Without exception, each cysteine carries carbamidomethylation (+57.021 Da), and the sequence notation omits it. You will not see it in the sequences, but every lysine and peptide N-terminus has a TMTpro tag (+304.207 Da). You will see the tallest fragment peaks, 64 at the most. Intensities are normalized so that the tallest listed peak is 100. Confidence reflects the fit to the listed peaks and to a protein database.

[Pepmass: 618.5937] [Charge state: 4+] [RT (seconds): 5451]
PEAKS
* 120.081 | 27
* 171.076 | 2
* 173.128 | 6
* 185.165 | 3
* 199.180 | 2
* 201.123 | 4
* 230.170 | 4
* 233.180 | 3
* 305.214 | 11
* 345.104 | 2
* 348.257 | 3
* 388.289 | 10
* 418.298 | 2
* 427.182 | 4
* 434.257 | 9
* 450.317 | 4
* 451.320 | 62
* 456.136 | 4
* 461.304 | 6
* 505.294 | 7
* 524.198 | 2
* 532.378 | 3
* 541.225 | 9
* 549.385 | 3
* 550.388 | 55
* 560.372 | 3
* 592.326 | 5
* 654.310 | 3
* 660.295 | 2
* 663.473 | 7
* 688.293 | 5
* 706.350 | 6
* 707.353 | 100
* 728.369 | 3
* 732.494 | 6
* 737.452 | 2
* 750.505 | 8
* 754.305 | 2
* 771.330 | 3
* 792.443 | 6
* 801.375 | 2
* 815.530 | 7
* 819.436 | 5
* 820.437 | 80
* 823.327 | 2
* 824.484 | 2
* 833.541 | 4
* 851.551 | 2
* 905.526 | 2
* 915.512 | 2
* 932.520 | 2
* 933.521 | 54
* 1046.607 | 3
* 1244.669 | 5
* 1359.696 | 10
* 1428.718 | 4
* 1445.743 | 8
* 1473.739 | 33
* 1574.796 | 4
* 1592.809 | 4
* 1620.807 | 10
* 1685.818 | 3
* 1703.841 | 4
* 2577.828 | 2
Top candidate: EASDIILT(-18.01)DDNFTSIVK
P(correct): 0.45
Not ruled out: EASDIILTD(-18.01)DNFTSIVK, probability 0.25; EASDIILTDD(-18.01)NFTSIVK, probability 0.15
The peaks do not settle the modification site.
Precursor neutral mass: 2470.346 Da
What each peak is for the leading candidate: 707.353 is b4, 820.437 is b5, 451.320 is y1, 550.388 is y2, 933.521 is b6, 1473.739 is b11, 120.081 is immonium F, 305.214 is intact tag, 1620.807 is b12, 1359.696 is b10, 434.257 is b1, 750.505 is y4, 1445.743 is a11, 663.473 is y3, 505.294 is b2, 173.128 is SI-28 internal, 732.494 is y4-18, 792.443 is a5, 1244.669 is b9, 592.326 is b3, 427.182 is LT(-18.01)DD internal, 833.541 is y5-18, 1703.841 is b13-18, 201.123 is SI internal, 1592.809 is a12, 1046.607 is b7, 532.378 is y2-18, 851.551 is y5, 905.526 is a6, 915.512 is b6-18, 345.104 is DDN internal

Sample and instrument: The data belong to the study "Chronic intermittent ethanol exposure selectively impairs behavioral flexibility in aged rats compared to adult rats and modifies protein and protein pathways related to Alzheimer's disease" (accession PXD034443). Species: Rattus norvegicus. The sample was digested using trypsin. Instrument for these spectra: Q Exactive HF.